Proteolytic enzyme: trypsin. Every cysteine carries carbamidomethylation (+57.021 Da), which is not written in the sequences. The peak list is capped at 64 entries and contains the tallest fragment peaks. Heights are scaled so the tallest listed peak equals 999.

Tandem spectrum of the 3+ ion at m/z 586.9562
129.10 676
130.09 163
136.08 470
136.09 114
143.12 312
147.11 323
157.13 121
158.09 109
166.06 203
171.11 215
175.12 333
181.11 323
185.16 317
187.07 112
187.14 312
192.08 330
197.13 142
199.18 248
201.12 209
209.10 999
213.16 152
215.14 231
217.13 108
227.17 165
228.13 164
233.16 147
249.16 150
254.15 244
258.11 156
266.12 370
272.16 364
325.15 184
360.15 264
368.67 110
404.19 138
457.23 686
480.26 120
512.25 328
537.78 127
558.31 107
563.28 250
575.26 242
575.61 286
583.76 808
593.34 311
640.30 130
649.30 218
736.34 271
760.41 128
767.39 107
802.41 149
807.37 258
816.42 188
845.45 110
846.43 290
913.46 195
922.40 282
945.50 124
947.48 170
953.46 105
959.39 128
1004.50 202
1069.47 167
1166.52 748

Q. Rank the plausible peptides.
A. AHGITLPFDASHSYSR 99%

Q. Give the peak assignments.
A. 209.10 -> b_2, 583.76 -> y_10²⁺, 1166.52 -> y_10, 136.08 -> immonium Y, 266.12 -> b_3, 272.16 -> int GIT, 175.12 -> y_1, 512.25 -> y_4, 181.11 -> a_2, 187.14 -> int IT-CO, 593.34 -> b_6, 922.40 -> y_8, 736.34 -> y_6, 360.15 -> y_6-NH3²⁺, 807.37 -> y_7, 563.28 -> y_15³⁺, 254.15 -> int GIT-H2O, 215.14 -> int IT, 649.30 -> y_5, 325.15 -> y_5²⁺, 1069.47 -> y_9, 197.13 -> int IT-H2O, 404.19 -> y_7²⁺, 480.26 -> b_5, 187.07 -> int DA, 368.67 -> y_6²⁺, 158.09 -> y_1-NH3
Likely interfering peptide: GLGTDDNTLIR (2+, m/z 587.81): 171.11 -> b_2, 228.13 -> b_3, 846.43 -> y_7, 947.48 -> y_8, 1004.50 -> y_9